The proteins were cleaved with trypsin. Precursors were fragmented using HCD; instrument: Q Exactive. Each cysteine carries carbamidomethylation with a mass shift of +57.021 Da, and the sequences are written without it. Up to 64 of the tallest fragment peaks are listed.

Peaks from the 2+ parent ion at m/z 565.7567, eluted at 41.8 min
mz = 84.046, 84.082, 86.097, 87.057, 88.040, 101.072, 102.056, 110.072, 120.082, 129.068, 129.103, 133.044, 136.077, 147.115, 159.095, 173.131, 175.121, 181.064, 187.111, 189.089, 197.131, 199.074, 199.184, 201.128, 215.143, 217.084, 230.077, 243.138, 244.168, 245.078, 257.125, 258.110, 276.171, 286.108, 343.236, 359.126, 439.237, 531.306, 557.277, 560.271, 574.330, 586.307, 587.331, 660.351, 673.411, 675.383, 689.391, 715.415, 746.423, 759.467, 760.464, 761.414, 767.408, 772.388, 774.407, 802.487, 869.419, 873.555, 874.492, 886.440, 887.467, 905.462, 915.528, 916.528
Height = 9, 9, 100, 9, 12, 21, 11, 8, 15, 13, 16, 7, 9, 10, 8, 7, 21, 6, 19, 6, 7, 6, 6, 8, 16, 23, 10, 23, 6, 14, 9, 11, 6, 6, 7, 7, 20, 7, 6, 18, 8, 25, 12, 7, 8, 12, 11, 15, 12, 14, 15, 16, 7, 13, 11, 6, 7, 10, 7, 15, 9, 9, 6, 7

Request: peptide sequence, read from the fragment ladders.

Given a precursor m/z of 565.7567 and a charge of 2+, the neutral mass equals 1129.499 Da.

y ladder from the C-terminus, baseline water + proton = 19.018:
y1 175.121: +156.103 = R
y2 276.171: +101.050 = T
y3 439.237: +163.066 = Y
y4 586.307: +147.070 = F
y5 772.388: +186.081 = W
y6 886.440: +114.052 = N
Difference between MH+ and the last y ion: 244.07 = possibly D + E

Starting from a proton (1.007), the b series reads from the N-terminus:
b2 245.078: +244.071 = possibly D + E, or M(+15.99) + P
b3 359.126: +114.048 = N

Putting the steps together: {244.071}NWFYTR. This is not a full sequence.

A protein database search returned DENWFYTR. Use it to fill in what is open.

The gap of 244.071 is DE, calculated 244.070.
Its calculated mass is 1129.483 Da, and the precursor gives 1129.499.

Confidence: 99%
Fragment assignments:
84.05: immonium E-H2O
87.06: immonium N
88.04: a1
102.06: immonium E
120.08: immonium F
136.08: immonium Y
159.10: immonium W
175.12: y1
217.08: a2
245.08: b2
276.17: y2
359.13: b3
439.24: y3
586.31: y4
772.39: y5
869.42: y6-NH3
886.44: y6